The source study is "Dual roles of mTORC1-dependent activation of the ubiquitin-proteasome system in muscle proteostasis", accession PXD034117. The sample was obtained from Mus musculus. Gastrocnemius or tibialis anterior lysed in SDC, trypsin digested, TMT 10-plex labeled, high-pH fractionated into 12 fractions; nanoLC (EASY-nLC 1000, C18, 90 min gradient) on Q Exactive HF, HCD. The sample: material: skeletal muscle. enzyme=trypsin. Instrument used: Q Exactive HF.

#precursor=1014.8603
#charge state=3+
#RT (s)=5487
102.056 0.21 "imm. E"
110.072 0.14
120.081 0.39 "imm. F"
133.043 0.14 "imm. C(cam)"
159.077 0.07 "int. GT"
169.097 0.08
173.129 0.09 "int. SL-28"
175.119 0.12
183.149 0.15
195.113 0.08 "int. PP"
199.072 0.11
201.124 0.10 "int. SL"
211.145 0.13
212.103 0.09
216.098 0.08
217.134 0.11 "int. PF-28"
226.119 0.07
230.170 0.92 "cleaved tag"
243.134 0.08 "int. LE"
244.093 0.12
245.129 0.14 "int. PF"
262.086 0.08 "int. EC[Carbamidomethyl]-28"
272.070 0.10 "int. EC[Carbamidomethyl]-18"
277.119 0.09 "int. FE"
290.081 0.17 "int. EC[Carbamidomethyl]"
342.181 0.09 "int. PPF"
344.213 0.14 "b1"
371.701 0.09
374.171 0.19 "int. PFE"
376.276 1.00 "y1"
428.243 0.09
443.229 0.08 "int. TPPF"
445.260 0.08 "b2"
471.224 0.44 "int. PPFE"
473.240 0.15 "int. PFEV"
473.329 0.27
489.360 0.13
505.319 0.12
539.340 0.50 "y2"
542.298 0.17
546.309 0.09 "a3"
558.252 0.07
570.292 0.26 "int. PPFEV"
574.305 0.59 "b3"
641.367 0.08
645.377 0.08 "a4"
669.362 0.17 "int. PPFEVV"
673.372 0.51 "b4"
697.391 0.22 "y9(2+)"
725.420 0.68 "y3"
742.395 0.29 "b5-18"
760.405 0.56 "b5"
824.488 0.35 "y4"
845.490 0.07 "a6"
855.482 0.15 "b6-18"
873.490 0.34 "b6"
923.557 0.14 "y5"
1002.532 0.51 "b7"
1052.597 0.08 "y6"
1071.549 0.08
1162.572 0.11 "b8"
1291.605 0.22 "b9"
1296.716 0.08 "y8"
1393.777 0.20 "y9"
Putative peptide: [TMT6plex]-NTEVSLEC[Carbamidomethyl]ELSGTPPFEVVWYK[TMT6plex] (0.99)
Molecular formula: C133[13C]8H214N28[15N]2O42S | Calculated monoisotopic mass: 3041.5462 Da | Mass error: +4.2 ppm | Intensity explained: 84% | Bonds covered: 17 of 21 | Measured neutral mass: 3041.559 Da | Residues whose order the peaks leave open: L10-T13, P15-F16